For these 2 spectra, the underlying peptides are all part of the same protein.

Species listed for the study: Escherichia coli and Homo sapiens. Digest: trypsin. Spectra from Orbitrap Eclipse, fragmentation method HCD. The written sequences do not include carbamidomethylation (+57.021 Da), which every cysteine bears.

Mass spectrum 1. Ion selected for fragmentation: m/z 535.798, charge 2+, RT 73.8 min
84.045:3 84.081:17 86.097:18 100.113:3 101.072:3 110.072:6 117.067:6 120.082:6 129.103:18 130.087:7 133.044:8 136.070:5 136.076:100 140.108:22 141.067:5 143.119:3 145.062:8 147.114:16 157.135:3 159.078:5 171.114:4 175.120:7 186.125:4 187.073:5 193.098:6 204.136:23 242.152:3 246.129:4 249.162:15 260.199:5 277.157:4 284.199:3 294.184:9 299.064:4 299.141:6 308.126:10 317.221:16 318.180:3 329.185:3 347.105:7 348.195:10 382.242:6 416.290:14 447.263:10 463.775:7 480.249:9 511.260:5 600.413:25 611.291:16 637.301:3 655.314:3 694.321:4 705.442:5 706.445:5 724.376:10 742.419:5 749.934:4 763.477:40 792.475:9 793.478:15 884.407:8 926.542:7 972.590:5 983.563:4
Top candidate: SGYYK[+56.0262]VLGK [0.90]
Annotated peaks: y1 +K (147.114), y2 +G (204.136), y3 +L (317.221), y4 +V (416.290), y5 +K[+56.0262] (600.413), y6 +Y (763.477), y6^2 (382.242), y7 +Y (926.542), y7^2 (463.775), y8 +G (983.563), b2 +SG (145.062), b3 +Y (308.126), b5 +YK[+56.0262] (655.314), y1-H2O (129.103), y1-NH3 (130.087), y2-H2O (186.125), b5-H2O (637.301), a2 (117.067), internal LG-CO (143.119), internal LG (171.114), internal K[+56.0262]V (284.199), internal YK[+56.0262] (348.195), internal YK[+56.0262]V (447.263), internal YYK[+56.0262] (511.260), imm. K-NH3 (84.081), imm. L/I (86.097), imm. Y (136.076)

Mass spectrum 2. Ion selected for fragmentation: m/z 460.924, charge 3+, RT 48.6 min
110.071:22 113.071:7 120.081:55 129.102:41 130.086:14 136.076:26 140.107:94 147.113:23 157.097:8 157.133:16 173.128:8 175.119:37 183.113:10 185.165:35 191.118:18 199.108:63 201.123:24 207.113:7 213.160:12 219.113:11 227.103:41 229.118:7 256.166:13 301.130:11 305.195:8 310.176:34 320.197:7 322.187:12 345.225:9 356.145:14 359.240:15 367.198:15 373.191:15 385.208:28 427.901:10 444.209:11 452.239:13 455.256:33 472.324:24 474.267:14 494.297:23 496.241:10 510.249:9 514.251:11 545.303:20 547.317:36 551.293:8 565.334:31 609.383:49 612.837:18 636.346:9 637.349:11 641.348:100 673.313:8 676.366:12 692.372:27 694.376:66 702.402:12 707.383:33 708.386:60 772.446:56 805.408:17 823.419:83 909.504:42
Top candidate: VGMK[+56.0262]HYHLK[+56.0262]R [0.90]
Annotated peaks: y1 +R (175.119), y2 +K[+56.0262] (359.240), y3 +L (472.324), y4 +H (609.383), y4^2 (305.195), y5 +Y (772.446), y6 +H (909.504), y6^2 (455.256), y7^2 +K[+56.0262] (547.317), y8^2 +M (612.837), y9^2 +G (641.348), y9^3 (427.901), b2 +VG (157.097), a2 (129.102), internal GMK[+56.0262] (373.191), internal GMK[+56.0262]H (510.249), imm. H (110.071), imm. Y (136.076)

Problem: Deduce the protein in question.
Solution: Large ribosomal subunit protein uL15 (RPL27A, P46776, Homo sapiens).

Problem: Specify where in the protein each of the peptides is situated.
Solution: VGMKHYHLKR (56-65), SGYYKVLGK (106-114).

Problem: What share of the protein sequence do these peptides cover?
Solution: 19 out of 148 residues (13%).